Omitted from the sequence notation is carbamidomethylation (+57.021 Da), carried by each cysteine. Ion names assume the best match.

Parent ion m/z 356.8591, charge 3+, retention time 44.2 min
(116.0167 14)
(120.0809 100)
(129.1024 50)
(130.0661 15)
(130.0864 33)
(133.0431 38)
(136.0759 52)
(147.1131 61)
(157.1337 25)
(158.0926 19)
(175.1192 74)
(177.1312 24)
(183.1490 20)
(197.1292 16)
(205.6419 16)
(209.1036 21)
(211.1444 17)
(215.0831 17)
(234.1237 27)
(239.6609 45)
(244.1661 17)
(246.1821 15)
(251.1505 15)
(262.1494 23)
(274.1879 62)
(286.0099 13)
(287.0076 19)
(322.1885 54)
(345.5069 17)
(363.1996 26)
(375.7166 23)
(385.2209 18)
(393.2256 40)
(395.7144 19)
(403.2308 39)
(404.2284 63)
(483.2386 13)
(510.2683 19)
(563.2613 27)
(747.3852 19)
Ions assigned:
175.1192 → y1
274.1879 → y2
403.2308 → y3
563.2613 → y4
747.3852 → y6
322.1885 → b3
393.2256 → b4
158.0926 → y1-17
385.2209 → y3-18
157.1337 → a2
133.0431 → Imm-C(cam)
Sequence: ALHALCEVR
Match probability: 99%
Alternative assignments: none in contention
Monoisotopic mass: 1067.5546 Da | Share of listed intensity explained: 34% | Cleavages seen: 6 of 8 | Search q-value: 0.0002 | From protein: Ubiquitin conjugation factor E4 B (A0A8R2ALX6) | Location: 483-491 | Species: Bombyx mori | Residues the ladder does not order: A1-H3

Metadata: The sample originates from Bombyx mori. Experimental condition: material: whole animal; time: egg, freshly laid (white); stage: egg. The digesting enzyme was trypsin. Spectra were recorded on Orbitrap Exploris 480 using HCD fragmentation.